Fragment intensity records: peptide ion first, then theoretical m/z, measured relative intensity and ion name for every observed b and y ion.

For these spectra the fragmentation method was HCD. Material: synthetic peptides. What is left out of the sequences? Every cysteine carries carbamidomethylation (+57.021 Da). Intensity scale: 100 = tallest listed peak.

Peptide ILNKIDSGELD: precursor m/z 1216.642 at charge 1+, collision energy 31
227.175[26][b2] 341.218[36][b3] 469.313[66][b4] 582.397[100][b5] 697.424[56][b6] 784.456[21][b7] 841.478[8][b8] 876.431[22][y8] 970.520[44][b9] 990.474[28][y9]
1083.604[30][b10]

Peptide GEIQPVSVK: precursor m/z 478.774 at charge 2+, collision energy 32
147.113[8][y1] 187.071[25][b2] 246.181[5][y2] 265.171[1][y5^2] 300.155[8][b3] 333.213[23][y3] 432.282[5][y4] 529.334[100][y5] 657.393[12][y6] 770.477[14][y7]

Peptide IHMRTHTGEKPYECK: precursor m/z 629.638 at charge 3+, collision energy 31
147.113[27][y1] 251.150[53][b2] 307.143[64][y2] 348.655[7][y5^2] 382.191[6][b3] 388.703[12][b6^2] 412.702[6][y6^2] 436.186[9][y3] 439.227[14][b7^2] 467.737[12][b8^2]
505.734[4][y8^2] 532.259[27][b9^2] 538.292[6][b4] 556.258[19][y9^2] 596.306[41][b10^2] 599.249[8][y4] 639.340[5][b5] 644.833[5][b11^2] 696.302[72][y5] 726.364[4][b12^2]
753.362[8][y12^2] 776.398[31][b6] 790.886[38][b13^2] 818.882[100][y13^2] 824.397[13][y6] 870.901[16][b14^2] 877.446[5][b7] 887.412[24][y14^2] 1010.461[23][y8] 1063.510[13][b9]
1111.509[8][y9] 1191.605[9][b10]

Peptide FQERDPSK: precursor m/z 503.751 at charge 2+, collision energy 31
147.113[29][y1] 234.145[11][y2] 276.134[6][b2] 331.198[81][y3] 602.326[5][y5] 676.305[100][b5] 731.368[16][y6] 860.390[12][b7]

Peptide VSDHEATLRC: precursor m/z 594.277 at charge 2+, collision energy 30
179.048[21][y1] 187.108[4][b2] 335.150[8][y2] 439.194[19][b4] 443.714[95][y7^2] 448.234[6][y3] 501.227[52][y8^2] 505.257[26][b9^2] 544.743[100][y9^2] 549.281[28][y4]
568.236[30][b5] 620.318[82][y5] 639.273[11][b6] 749.361[66][y6] 886.420[14][y7] 1001.447[13][y8]

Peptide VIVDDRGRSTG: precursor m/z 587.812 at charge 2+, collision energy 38
213.160[39][b2] 317.175[77][y6^2] 374.688[100][y7^2] 432.202[6][y8^2] 456.257[13][b8^2] 477.242[10][y5] 481.736[13][y9^2] 499.773[4][b9^2] 538.278[11][y10^2] 550.296[5][b10^2]
633.343[6][y6] 863.397[5][y8] 962.465[5][y9]

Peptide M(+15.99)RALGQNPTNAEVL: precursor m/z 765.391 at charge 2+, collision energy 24
132.102[3][y1] 231.170[17][y2] 304.144[2][b2] 360.213[3][y3] 375.181[4][b3] 394.198[2][b7^2] 431.250[2][y4] 488.265[11][b4] 493.248[3][b9^2] 545.286[4][b5]
550.269[13][b10^2] 585.788[61][b11^2] 650.309[100][b12^2] 673.345[13][b6] 699.843[45][b13^2] 743.393[14][y7] 787.388[39][b7] 857.436[3][y8] 884.441[1][b8] 985.488[11][b9]
1042.516[1][y10] 1099.531[10][b10] 1170.568[10][b11] 1299.611[16][b12]

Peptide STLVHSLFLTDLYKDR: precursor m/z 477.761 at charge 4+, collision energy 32
175.119[38][y1] 189.087[46][b2] 209.624[1][y3^2] 269.653[1][b5^2] 290.146[15][y2] 291.156[18][y4^2] 302.171[3][b3] 304.159[3][y7^3] 347.698[38][y5^2] 405.211[17][y6^2]
418.241[56][y3] 443.245[2][b8^2] 455.735[46][y7^2] 503.268[98][y12^3] 512.277[36][y8^2] 536.291[22][y13^3] 538.298[5][b5] 540.299[2][b14^3] 573.986[18][y14^3] 581.304[100][y4]
585.811[40][y9^2] 607.668[6][y15^3] 625.330[4][b6] 642.353[15][y10^2] 685.869[44][y11^2] 694.388[45][y5] 738.414[2][b7] 745.898[15][b13^2] 754.399[34][y12^2] 803.933[5][y13^2]
809.415[50][y6] 867.459[2][b15^2] 885.483[3][b8] 910.463[60][y7] 1023.547[17][y8] 1170.615[12][y9] 1283.699[4][y10] 1370.731[6][y11]

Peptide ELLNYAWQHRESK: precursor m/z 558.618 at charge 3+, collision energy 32
147.113[5][y1] 234.145[12][y2] 243.134[17][b2] 328.677[3][y5^2] 356.218[1][b3] 363.187[2][y3] 392.707[4][y6^2] 485.746[27][y7^2] 519.289[10][y4] 521.265[47][y8^2]
602.797[67][y9^2] 656.347[24][y5] 659.818[100][y10^2] 716.360[68][y11^2] 772.902[5][y12^2] 784.406[20][y6] 970.485[18][y7] 1041.522[12][y8] 1204.586[3][y9]

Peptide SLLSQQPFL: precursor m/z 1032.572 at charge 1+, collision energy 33
132.102[1][y1] 201.123[100][b2] 279.170[62][y2] 314.207[66][b3] 376.223[82][y3] 401.239[29][b4] 504.282[11][y4] 529.298[19][b5] 657.357[26][b6] 754.409[2][b7]

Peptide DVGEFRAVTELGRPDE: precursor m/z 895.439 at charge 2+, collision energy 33
215.103[4][b2] 263.087[2][y2] 272.124[4][b3] 360.140[22][y3] 401.167[4][b4] 516.241[1][y4] 573.263[4][y5] 621.826[4][y11^2] 686.347[14][y6] 695.360[35][y12^2]
704.336[5][b6] 715.873[36][b13^2] 764.399[12][b14^2] 775.373[1][b7] 788.392[4][y14^2] 815.389[3][y7] 821.913[64][b15^2] 837.926[100][y15^2] 874.442[6][b8] 916.437[11][y8]
975.489[2][b9] 1015.505[6][y9] 1086.543[12][y10] 1104.532[11][b10] 1217.616[3][b11] 1274.638[3][b12]

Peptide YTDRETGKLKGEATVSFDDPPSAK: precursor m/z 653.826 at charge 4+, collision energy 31
147.113[3][y1] 218.150[2][y2] 250.147[5][y5^2] 265.118[1][b2] 305.182[3][y3] 402.235[10][y4] 438.709[2][y8^2] 476.230[1][b8^2] 499.287[100][y5] 517.599[3][b14^3]
532.772[1][b9^2] 550.621[1][b15^3] 579.632[3][b16^3] 596.820[3][b10^2] 597.316[2][y17^3] 614.314[9][y6] 616.323[2][y18^3] 625.330[1][b11^2] 665.289[2][b5] 689.852[4][b12^2]
725.370[7][b13^2] 729.341[20][y7] 766.337[2][b6] 775.894[24][b14^2] 823.358[2][b7] 825.428[17][b15^2] 868.944[12][b16^2] 876.410[9][y8] 951.453[2][b8] 963.442[12][y9]
1057.505[1][b19^2] 1064.537[2][b9]

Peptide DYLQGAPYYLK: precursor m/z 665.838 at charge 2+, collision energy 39
147.113[50][y1] 260.197[35][y2] 279.098[100][b2] 342.192[11][y5^2] 392.182[10][b3] 423.260[49][y3] 586.324[12][y4] 683.376[77][y5] 754.413[10][y6] 811.435[44][y7]
939.493[8][y8] 1052.578[5][y9]